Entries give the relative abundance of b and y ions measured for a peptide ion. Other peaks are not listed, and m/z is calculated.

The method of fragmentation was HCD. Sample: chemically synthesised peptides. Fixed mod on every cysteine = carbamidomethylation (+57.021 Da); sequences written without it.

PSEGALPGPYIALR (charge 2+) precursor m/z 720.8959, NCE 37
m/z 175.119 intensité 73 y1
m/z 185.092 intensité 81 b2
m/z 288.203 intensité 11 y2
m/z 314.135 intensité 52 b3
m/z 359.240 intensité 29 y3
m/z 371.156 intensité 68 b4
m/z 442.193 intensité 122 b5
m/z 443.761 intensité 25 y8++
m/z 472.324 intensité 13 y4
m/z 555.277 intensité 20 b6
m/z 635.388 intensité 11 y5
m/z 732.440 intensité 34 y6
m/z 789.462 intensité 78 y7
m/z 886.515 intensité 1000 y8
m/z 999.599 intensité 138 y9
m/z 1070.636 intensité 39 y10
m/z 1127.657 intensité 114 y11
m/z 1256.700 intensité 69 y12
m/z 1343.732 intensité 92 y13

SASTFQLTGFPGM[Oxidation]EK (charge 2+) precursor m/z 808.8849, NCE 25
m/z 147.113 intensité 22 y1
m/z 159.076 intensité 63 b2
m/z 246.108 intensité 38 b3
m/z 347.156 intensité 34 b4
m/z 423.191 intensité 21 y3
m/z 480.212 intensité 48 y4
m/z 494.225 intensité 71 b5
m/z 562.276 intensité 31 y10++
m/z 577.265 intensité 1000 y5
m/z 622.283 intensité 83 b6
m/z 635.810 intensité 49 y11++
m/z 686.334 intensité 25 y12++
m/z 724.333 intensité 152 y6
m/z 729.850 intensité 36 y13++
m/z 735.367 intensité 130 b7
m/z 781.355 intensité 570 y7
m/z 836.415 intensité 72 b8
m/z 882.403 intensité 779 y8
m/z 893.436 intensité 36 b9
m/z 995.487 intensité 489 y9
m/z 1040.505 intensité 115 b10
m/z 1123.545 intensité 340 y10
m/z 1137.557 intensité 8 b11
m/z 1270.614 intensité 178 y11
m/z 1341.614 intensité 7 b13
m/z 1371.661 intensité 32 y12
m/z 1458.693 intensité 18 y13
m/z 1470.657 intensité 8 b14

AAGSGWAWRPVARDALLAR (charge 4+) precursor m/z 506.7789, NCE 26
m/z 143.081 intensité 79 b2
m/z 175.119 intensité 6 y1
m/z 200.103 intensité 11 b3
m/z 287.135 intensité 3 b4
m/z 475.281 intensité 3 y12+++
m/z 498.960 intensité 12 y13+++
m/z 541.327 intensité 14 y10++
m/z 560.986 intensité 16 y14+++
m/z 570.291 intensité 3 b11++
m/z 579.994 intensité 69 y15+++
m/z 609.004 intensité 66 y16+++
m/z 628.011 intensité 1000 y17+++
m/z 651.690 intensité 201 y18+++

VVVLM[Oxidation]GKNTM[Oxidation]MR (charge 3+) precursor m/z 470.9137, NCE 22
m/z 175.119 intensité 14 y1
m/z 199.144 intensité 183 b2
m/z 298.213 intensité 23 b3
m/z 427.205 intensité 15 y7++
m/z 479.773 intensité 8 b9++
m/z 500.722 intensité 58 y8++
m/z 557.264 intensité 173 y9++
m/z 606.799 intensité 1000 y10++
m/z 656.333 intensité 214 y11++
m/z 668.285 intensité 12 y5
m/z 853.402 intensité 8 y7

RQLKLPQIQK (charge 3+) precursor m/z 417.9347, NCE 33
m/z 147.113 intensité 171 y1
m/z 263.677 intensité 23 b4++
m/z 275.171 intensité 132 y2
m/z 285.167 intensité 194 b2
m/z 307.187 intensité 372 y5++
m/z 320.219 intensité 521 b5++
m/z 363.729 intensité 13 y6++
m/z 368.745 intensité 67 b6++
m/z 388.255 intensité 272 y3
m/z 398.251 intensité 459 b3
m/z 432.774 intensité 160 b7++
m/z 484.319 intensité 6 y8++
m/z 489.316 intensité 60 b8++
m/z 516.314 intensité 144 y4
m/z 526.346 intensité 1000 b4
m/z 553.346 intensité 17 b9++
m/z 613.367 intensité 760 y5
m/z 639.430 intensité 301 b5
m/z 726.451 intensité 60 y6
m/z 854.546 intensité 11 y7
m/z 864.541 intensité 37 b7
m/z 977.625 intensité 9 b8

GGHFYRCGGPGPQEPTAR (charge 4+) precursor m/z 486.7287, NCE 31
m/z 175.119 intensité 151 y1
m/z 222.632 intensité 220 y4++
m/z 246.156 intensité 53 y2
m/z 252.109 intensité 138 b3
m/z 347.204 intensité 156 y3
m/z 399.178 intensité 24 b4
m/z 444.257 intensité 913 y4
m/z 496.711 intensité 245 b9++
m/z 545.238 intensité 61 b10++
m/z 573.299 intensité 215 y5
m/z 573.749 intensité 1000 b11++
m/z 622.275 intensité 70 b12++
m/z 686.304 intensité 123 b13++
m/z 701.358 intensité 52 y6
m/z 992.416 intensité 83 b9

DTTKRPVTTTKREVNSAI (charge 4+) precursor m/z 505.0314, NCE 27
m/z 132.102 intensité 353 y1
m/z 203.139 intensité 42 y2
m/z 217.082 intensité 19 b2
m/z 290.171 intensité 6 y3
m/z 301.666 intensité 9 b5++
m/z 399.727 intensité 7 b7++
m/z 450.251 intensité 129 b8++
m/z 462.600 intensité 8 b12+++
m/z 500.775 intensité 38 b9++
m/z 505.614 intensité 18 b13+++
m/z 538.637 intensité 21 b14+++
m/z 551.299 intensité 15 b10++
m/z 567.332 intensité 19 y15+++
m/z 576.651 intensité 90 b15+++
m/z 601.015 intensité 32 y16+++
m/z 605.662 intensité 626 b16+++
m/z 615.346 intensité 13 b11++
m/z 629.341 intensité 1000 b17+++
m/z 864.474 intensité 7 b15++
m/z 899.495 intensité 12 b8
m/z 907.990 intensité 14 b16++